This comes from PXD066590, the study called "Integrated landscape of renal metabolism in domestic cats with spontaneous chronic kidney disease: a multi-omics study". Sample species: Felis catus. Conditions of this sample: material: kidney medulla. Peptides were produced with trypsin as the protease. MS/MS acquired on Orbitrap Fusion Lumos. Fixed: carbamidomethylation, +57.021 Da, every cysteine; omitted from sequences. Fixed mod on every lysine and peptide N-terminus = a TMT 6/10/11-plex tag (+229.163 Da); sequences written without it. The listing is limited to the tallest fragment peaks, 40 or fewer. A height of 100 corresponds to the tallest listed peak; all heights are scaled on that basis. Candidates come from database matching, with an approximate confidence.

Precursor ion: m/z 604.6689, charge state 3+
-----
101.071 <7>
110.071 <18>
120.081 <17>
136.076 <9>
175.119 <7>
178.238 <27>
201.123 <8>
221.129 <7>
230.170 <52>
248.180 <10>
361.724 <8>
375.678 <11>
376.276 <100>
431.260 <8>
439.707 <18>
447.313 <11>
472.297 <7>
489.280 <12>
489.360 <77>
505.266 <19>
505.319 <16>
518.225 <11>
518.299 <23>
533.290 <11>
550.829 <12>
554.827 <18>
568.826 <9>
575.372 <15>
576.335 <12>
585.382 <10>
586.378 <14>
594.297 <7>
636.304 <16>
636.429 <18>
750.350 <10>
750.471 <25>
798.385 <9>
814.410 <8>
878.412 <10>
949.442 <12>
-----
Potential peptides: {"M[Oxidation]GAMNQALNFIK": "98%"}
Modifications: oxidation on M1
Molecular formula: C74[13C]8H136N18[15N]2O21S2
Calculated mass: 1810.9839 Da
Mass error: +0.5 ppm
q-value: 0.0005
Species: Felis catus
Neutral mass: 1810.985 Da
What each peak is: 101.07 imm(Q); 120.08 imm(F); 230.17 tag ion; 376.28 y1+; 489.36 y2+; 505.27 b3+; 636.30 b4+; 636.43 y3+; 750.35 b5+; 750.47 y4+; 814.41 b6-CH4SO+; 878.41 b6+; 949.44 b7+